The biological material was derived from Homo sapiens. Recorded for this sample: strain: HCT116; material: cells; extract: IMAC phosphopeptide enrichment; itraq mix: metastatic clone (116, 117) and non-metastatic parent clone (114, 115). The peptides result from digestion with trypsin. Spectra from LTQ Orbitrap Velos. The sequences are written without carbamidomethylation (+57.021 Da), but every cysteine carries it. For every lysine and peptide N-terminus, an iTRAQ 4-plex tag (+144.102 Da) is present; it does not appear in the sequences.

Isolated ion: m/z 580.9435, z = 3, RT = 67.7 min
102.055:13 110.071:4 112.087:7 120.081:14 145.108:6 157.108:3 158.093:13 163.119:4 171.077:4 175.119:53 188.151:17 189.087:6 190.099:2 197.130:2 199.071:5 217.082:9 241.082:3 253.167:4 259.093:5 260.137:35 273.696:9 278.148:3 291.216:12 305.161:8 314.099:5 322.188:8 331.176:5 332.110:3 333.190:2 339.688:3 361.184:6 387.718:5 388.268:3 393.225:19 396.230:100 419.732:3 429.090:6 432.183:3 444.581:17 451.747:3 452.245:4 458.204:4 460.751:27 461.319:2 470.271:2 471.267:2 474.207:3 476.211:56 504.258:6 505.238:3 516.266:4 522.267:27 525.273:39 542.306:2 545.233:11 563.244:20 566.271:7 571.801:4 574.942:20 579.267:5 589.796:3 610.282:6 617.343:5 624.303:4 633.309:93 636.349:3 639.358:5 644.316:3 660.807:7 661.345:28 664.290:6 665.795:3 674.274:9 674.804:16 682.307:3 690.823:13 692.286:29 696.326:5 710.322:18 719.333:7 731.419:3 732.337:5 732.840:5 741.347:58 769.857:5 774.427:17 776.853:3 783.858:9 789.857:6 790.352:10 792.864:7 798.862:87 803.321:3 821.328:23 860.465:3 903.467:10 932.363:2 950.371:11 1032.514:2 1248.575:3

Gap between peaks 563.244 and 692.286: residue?
Delta = 129.042; match: glutamate (E) (residue mass 129.043).

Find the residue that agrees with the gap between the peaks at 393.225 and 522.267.
The separation is 129.042, consistent with glutamate (E) at residue mass 129.043.

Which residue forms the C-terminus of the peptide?
It is arginine (R).

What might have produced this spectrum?
DTDSEEEIREAFR (confident)

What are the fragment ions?
175.119  y1 +R
322.188  y2 +F
393.225  y3 +A
522.267  y4 +E
339.688  y5^2 +R
396.230  y6^2 +I
460.751  y7^2 +E
525.273  y8^2 +E
589.796  y9^2 +E
633.309  y10^2 +S
690.823  y11^2 +D
741.347  y12^2 +T
260.137  b1 +D
361.184  b2 +T
476.211  b3 +D
563.244  b4 +S
692.286  b5 +E
821.328  b6 +E
950.371  b7 +E
610.282  b9^2 +IR
674.804  b10^2 +E
710.322  b11^2 +A
783.858  b12^2 +F
157.108  y1-H2O
158.093  y1-NH3
305.161  y2-NH3
504.258  y4-H2O
505.238  y4-NH3
661.345  y5-NH3
331.176  y5-NH3^2
774.427  y6-NH3
387.718  y6-NH3^2
903.467  y7-NH3
451.747  y7-H2O^2
1032.514  y8-NH3
516.266  y8-H2O^2
1248.575  y10-NH3
624.303  y10-H2O^2
682.307  y11-NH3^2
732.337  y12-H2O^2
732.840  y12-NH3^2
458.204  b3-H2O
545.233  b4-H2O
674.274  b5-H2O
803.321  b6-H2O
932.363  b7-H2O
665.795  b10-H2O^2
333.190  a2
664.290  a5
574.942  precursor-H2O^3
189.087  TD-CO internal
199.071  TD-H2O internal
217.082  TD internal
241.082  EE-H2O internal
259.093  EE internal
314.099  DSE-H2O internal
332.110  DSE internal
470.271  IREA internal
102.055  imm E
112.087  imm R-NH3
120.081  imm F
145.108  cleaved tag

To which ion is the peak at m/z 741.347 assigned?
Identity of m/z 741.347: y12^2 - the last 12 residues (TDSEEEIREAFR), charge 2+.

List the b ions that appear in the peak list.
b1, b2, b3, b4, b5, b6, b7, b9, b10, b11 and b12.

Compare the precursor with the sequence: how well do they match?
Expected m/z 580.9434; deviation +0.2 ppm.